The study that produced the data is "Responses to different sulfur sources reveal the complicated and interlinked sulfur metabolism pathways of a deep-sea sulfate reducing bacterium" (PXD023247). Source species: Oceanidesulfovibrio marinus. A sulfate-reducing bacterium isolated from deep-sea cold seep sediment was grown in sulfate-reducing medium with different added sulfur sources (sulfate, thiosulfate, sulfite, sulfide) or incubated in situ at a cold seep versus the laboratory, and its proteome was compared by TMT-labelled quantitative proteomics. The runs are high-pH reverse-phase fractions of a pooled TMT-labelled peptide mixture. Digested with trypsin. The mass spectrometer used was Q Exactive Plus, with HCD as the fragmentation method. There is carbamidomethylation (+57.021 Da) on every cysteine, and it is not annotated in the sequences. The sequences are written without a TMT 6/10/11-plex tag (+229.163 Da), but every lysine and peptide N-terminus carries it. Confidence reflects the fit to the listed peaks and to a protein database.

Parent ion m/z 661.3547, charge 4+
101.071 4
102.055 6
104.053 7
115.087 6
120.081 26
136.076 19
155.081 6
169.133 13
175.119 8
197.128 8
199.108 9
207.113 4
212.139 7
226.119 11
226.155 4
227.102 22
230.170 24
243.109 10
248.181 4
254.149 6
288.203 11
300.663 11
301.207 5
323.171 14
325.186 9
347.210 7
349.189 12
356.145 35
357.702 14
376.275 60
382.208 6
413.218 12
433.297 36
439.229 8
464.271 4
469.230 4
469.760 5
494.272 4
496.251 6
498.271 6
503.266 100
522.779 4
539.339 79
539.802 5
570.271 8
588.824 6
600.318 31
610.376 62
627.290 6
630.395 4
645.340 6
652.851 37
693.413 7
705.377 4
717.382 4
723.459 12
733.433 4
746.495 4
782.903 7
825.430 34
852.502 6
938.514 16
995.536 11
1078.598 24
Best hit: SADPPQIGPVQNMPEEIAYK (confidence 0.99)
PTMs: only the fixed ones; Mass error: +2.6 ppm; Share of listed intensity explained: 70%; Protein match: Anthranilate synthase component I family protein (DQK91_05025, A0A6P1ZKA9); Residues: 181-200; Organism: Oceanidesulfovibrio marinus; Order taken from the database: S1-D3, P5-Q6, P9-M13, P14-E15
Matched peaks:
101.071 4 Q immonium
102.055 6 E immonium
104.053 7 M immonium
115.087 6 ?
120.081 26 ?
136.076 19 Y immonium
155.081 6 GP internal
169.133 13 PV-CO internal
175.119 8 ?
197.128 8 PV internal
199.108 9 PE-CO internal
207.113 4 ?
212.139 7 ?
226.119 11 PQ internal
226.155 4 ?
227.102 22 PE internal
230.170 24 tag ion
243.109 10 QN internal
248.181 4 ?
254.149 6 GPV internal
288.203 11 ?
300.663 11 ?
301.207 5 ?
323.171 14 PPQ internal
325.186 9 PVQ internal
347.210 7 ?
349.189 12 ?
356.145 35 PEE internal
357.702 14 ?
376.275 60 y_1
382.208 6 GPVQ internal
413.218 12 ?
433.297 36 ?
439.229 8 PVQN internal
464.271 4 ?
469.230 4 PEEI internal
469.760 5 ?
494.272 4 ?
496.251 6 ?
498.271 6 ?
503.266 100 b_3
522.779 4 ?
539.339 79 y_2
539.802 5 y_7++
570.271 8 PVQNM internal
588.824 6 ?
600.318 31 b_4
610.376 62 y_3
627.290 6 ?
630.395 4 ?
645.340 6 ?
652.851 37 ?
693.413 7 ?
705.377 4 ?
717.382 4 ?
723.459 12 y_4
733.433 4 ?
746.495 4 ?
782.903 7 ?
825.430 34 b_6
852.502 6 y_5
938.514 16 b_7
995.536 11 b_8
1078.598 24 y_7